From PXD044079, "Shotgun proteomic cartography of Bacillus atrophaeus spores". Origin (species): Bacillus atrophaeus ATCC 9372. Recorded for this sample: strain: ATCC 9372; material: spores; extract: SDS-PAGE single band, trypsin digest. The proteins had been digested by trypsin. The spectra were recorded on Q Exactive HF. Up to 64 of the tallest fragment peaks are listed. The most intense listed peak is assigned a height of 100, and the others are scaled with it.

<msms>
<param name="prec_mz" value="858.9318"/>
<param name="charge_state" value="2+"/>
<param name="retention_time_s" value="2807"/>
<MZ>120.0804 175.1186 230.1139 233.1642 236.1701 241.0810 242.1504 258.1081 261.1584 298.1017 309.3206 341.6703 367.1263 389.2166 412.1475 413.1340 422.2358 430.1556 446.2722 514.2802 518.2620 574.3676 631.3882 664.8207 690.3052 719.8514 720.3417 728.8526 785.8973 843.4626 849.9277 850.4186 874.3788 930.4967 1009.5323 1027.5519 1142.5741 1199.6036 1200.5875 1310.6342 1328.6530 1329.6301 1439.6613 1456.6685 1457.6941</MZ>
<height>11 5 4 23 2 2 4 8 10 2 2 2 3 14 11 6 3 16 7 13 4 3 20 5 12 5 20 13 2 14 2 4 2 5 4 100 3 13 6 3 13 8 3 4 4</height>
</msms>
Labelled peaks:
* 175.1186 = y1 +R
* 446.2722 = y4 +GTI
* 574.3676 = y5 +K
* 631.3882 = y6 +G
* 843.4626 = y8 +PD
* 422.2358 = y8 2+
* 930.4967 = y9 +S
* 1027.5519 = y10 +P
* 514.2802 = y10 2+
* 1142.5741 = y11 +D
* 1199.6036 = y12 +G
* 1328.6530 = y13 +E
* 728.8526 = y14 2+ +Q
* 261.1584 = b2 +FI
* 389.2166 = b3 +Q
* 518.2620 = b4 +E
* 690.3052 = b6 +GD
* 874.3788 = b8 +PS
* 664.8207 = b13 2+
* 1009.5323 = y10-H2O
* 1310.6342 = y13-H2O
* 1439.6613 = y14-NH3
* 719.8514 = y14-H2O 2+
* 720.3417 = y14-NH3 2+
* 233.1642 = a2
* 849.9277 = precursor-H2O 2+
* 850.4186 = precursor-NH3 2+
* 230.1139 = internal QE-CO
* 242.1504 = internal IQ
* 258.1081 = internal QE
* 430.1556 = internal QEGD
* 120.0804 = F immonium
Suggested sequence: FIQEGDPSPDGKGTIR (very high, 99%)
Modifications: none
Theoretical neutral mass: 1715.8479 Da
Precursor error: +0.7 ppm
Matched intensity: 88%
Backbone bonds with an ion: 12 of 15
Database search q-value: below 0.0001
Organism: Bacillus atrophaeus
Neutral mass: 1715.849 Da
Order not fixed by the main ion series: F1-I2, P9-D10, T14-I15